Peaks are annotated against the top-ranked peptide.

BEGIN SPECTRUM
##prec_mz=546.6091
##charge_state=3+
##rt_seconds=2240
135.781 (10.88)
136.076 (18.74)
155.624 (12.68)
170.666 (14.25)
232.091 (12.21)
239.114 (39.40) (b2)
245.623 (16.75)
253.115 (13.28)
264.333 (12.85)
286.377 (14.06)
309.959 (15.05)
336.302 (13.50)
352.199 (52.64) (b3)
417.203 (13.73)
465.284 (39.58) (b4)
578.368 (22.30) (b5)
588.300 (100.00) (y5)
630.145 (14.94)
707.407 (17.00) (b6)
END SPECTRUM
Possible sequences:
  THILLENNDPNETK [high]
Calculated mass: 1636.8057 Da | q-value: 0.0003 | Protein match: ATP-dependent RNA helicase, putative (PBANKA_0100900, A0A509ADB0) | Protein's organism: Plasmodium berghei | Stretches of unproven order: T1-H2, N7-D9, P10-K14

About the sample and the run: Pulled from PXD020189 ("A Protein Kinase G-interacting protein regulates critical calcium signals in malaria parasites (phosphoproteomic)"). Sample organism: Plasmodium berghei ANKA. Sample details: strain: ANKA. Digestion of the proteins employed trypsin. Data were collected on Orbitrap Fusion Lumos.